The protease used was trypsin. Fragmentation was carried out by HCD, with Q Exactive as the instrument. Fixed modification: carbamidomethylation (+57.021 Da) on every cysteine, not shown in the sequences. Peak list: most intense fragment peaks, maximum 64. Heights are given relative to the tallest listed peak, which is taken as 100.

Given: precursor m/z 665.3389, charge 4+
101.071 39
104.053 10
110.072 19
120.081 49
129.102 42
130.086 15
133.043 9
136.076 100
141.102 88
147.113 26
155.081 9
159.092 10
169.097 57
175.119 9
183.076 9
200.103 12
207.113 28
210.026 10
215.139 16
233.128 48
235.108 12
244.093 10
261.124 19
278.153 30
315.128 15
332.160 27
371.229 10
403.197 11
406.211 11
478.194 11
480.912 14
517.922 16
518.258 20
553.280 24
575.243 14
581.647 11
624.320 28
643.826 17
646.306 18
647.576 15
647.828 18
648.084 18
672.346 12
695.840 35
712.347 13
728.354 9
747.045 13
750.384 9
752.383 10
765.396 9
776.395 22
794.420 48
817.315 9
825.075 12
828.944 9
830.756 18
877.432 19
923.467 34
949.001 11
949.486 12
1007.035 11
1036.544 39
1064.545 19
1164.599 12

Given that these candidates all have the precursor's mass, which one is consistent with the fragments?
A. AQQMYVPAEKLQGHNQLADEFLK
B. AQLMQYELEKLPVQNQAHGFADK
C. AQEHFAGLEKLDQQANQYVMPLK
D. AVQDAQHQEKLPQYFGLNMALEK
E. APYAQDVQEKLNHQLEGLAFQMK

Answer: E (APYAQDVQEKLNHQLEGLAFQMK).

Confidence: 99%
Peak identities: Q immonium = 101.071, M immonium = 104.053, H immonium = 110.072, F immonium = 120.081, y1-18 = 129.102, y1-17 = 130.086, Y immonium = 136.076, a2 = 141.102, y1 = 147.113, b2 = 169.097, int. AQ = 200.103, int. YA-28 = 207.113, int. YA = 235.108, int. QD = 244.093, y2-17 = 261.124, y2 = 278.153, int. AQD = 315.128, b3 = 332.160, int. EKL = 371.229, b4 = 403.197, y3 = 406.211, int. YAQD = 478.194, y4 = 553.280, int. PYAQD = 575.243, y5 = 624.320, y22^4 = 647.576, y22^4+i = 647.828, y22^4+2i = 648.084, y20^3 = 776.395, y7 = 794.420, y14^2 = 828.944, y21^3 = 830.756, y8 = 923.467, y17^2 = 1007.035, y9 = 1036.544, y18^2 = 1064.545, y10 = 1164.599